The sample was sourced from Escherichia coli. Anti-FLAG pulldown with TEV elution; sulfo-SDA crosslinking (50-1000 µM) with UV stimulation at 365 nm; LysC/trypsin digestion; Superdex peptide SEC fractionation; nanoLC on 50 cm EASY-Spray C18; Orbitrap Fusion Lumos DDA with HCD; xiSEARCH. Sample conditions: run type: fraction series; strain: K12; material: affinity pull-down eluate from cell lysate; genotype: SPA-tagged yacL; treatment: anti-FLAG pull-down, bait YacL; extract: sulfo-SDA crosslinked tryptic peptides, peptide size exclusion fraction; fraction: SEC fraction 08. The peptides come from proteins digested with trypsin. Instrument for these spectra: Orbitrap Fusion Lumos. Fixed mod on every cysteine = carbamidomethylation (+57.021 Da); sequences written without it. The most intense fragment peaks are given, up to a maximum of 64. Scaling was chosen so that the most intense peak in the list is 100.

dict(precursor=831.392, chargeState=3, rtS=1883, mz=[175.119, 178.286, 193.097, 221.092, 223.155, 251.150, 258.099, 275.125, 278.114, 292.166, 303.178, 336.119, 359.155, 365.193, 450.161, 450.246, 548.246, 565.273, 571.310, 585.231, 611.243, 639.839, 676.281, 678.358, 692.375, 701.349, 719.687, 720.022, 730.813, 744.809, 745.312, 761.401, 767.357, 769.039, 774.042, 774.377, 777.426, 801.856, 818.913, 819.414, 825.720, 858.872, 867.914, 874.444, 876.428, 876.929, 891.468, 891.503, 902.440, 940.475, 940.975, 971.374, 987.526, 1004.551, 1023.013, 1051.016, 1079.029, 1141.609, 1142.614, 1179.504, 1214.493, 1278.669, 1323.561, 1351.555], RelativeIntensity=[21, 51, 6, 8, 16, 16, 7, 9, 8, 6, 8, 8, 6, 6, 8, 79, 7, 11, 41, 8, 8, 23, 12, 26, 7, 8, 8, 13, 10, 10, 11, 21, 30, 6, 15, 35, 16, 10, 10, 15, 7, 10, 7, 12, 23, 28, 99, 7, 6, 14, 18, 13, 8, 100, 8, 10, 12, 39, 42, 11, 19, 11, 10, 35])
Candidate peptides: {"GDYGGYKDDSGVHHLNVLDFQR": "confident"}
Modified residues: none
Molecular formula: C109H158N32O36
Calculated monoisotopic mass: 2491.1516 Da
Intensity explained: 83%
Backbone bonds with an ion: 17 of 21
Measured neutral mass: 2491.154 Da
Annotated peaks: 175.119 is y1, 303.178 is y2, 450.246 is y3, 565.273 is y4, 678.358 is y5, 777.426 is y6, 891.468 is y7, 1004.551 is y8, 1141.609 is y9, 571.310 is y9 2+, 1278.669 is y10, 639.839 is y10 2+, 761.401 is y13 2+, 818.913 is y14 2+, 876.428 is y15 2+, 940.475 is y16 2+, 1079.029 is y19 2+, 719.687 is y19 3+, 774.042 is y20 3+, 336.119 is b3, 450.161 is b5, 971.374 is b9, 1214.493 is b12, 1351.555 is b13, 676.281 is b13 2+, 744.809 is b14 2+, 548.246 is y4-NH3, 874.444 is y7-NH3, 987.526 is y8-NH3, 867.914 is y15-NH3 2+, 1323.561 is a13, 825.720 is p-NH3 3+, 193.097 is int. YG-CO, 221.092 is int. YG, 223.155 is int. HL-CO, 251.150 is int. HL, 275.125 is int. HH, 278.114 is int. YGG, 292.166 is int. YK, 359.155 is int. KDD, 365.193 is int. HLN, 720.022 is y19 3+ iso1, 745.312 is b14 2+ iso1, 774.377 is y20 3+ iso1, 819.414 is y14 2+ iso1, 876.929 is y15 2+ iso1, 940.975 is y16 2+ iso1, 1142.614 is y9 iso1